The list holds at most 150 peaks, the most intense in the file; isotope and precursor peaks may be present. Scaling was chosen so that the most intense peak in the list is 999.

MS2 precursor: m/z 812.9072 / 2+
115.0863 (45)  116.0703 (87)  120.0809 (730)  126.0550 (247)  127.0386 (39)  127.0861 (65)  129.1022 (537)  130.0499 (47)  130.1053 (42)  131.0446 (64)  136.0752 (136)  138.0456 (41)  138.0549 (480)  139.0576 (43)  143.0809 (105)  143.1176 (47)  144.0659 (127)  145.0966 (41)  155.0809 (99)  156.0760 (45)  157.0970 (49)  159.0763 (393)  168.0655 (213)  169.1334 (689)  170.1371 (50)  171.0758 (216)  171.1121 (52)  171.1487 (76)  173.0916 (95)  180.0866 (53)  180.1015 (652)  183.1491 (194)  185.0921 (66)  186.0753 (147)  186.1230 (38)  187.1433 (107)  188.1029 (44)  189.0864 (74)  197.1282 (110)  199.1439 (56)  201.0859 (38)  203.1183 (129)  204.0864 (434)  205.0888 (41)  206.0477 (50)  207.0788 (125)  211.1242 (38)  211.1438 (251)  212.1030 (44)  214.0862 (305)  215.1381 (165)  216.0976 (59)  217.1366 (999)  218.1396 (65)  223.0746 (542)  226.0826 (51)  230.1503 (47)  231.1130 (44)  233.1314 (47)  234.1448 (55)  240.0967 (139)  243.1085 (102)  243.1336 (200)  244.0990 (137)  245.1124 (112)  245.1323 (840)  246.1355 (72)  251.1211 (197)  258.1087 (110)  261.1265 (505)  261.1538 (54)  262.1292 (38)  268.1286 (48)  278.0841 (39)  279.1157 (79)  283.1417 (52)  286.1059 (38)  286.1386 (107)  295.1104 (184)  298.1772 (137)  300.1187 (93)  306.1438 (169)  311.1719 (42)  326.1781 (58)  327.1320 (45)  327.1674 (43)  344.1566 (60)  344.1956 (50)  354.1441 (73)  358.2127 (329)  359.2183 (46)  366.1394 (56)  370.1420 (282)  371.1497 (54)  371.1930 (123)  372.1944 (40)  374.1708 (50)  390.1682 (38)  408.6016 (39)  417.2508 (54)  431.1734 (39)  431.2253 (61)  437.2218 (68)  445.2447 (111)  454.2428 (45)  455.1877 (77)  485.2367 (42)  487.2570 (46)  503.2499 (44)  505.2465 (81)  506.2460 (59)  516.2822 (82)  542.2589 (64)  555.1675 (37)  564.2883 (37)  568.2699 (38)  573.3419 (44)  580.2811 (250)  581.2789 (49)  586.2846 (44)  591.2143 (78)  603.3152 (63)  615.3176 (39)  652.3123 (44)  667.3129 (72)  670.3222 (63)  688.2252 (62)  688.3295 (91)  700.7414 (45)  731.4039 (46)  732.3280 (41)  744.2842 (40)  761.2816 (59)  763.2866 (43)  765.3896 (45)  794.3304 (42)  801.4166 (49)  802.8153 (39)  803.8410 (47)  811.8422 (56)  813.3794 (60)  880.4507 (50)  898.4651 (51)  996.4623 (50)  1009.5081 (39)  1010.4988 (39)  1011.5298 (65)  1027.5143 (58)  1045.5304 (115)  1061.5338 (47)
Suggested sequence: LMIEQNTKSPLFM(ox)G
Reliability: 0.99
Monoisotopic mass: 1623.8001 Da
Mass error: -0.1 ppm
Explained intensity: 34%
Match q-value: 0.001
From protein: Alpha-1-antitrypsin (SERPINA1, P01009)
Organism: Homo sapiens
Measured neutral mass: 1623.800 Da
Order taken from the database: L1-M2, N6-K8, P10-L11, M13-G14
Fragment matches:
ion	m/z
Imm-F	120.08
y2-CH4SO	159.08
a2	217.14
a2 iso1	218.14
y2	223.07
b2	245.13
b2 iso1	246.14
internal SPL	298.18
y3-CH4SO	306.14
internal QNT	344.16
b3	358.21
b3 iso1	359.22
y3	370.14
internal IEQ	371.19
internal IEQ iso1	372.19
internal MIE	374.17
internal NTKS	431.23
internal SPLF	445.24
internal IEQN	485.24
b4	487.26
internal PLFM(ox)	505.25
y5-CH4SO	516.28
y5	580.28
y5 iso1	581.28
y6-CH4SO	603.32
b5	615.32
y6	667.31
y7-CH4SO	731.40
y9	1010.50
b9-H2O	1027.51
b9	1045.53

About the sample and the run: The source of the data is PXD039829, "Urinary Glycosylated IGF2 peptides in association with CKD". The sample was prepared from Homo sapiens. The sample: material: urine; method: CE-MS/MS, Orbitrap Velos, positive mode, HCD. The analysis was done without digesting the sample with a protease.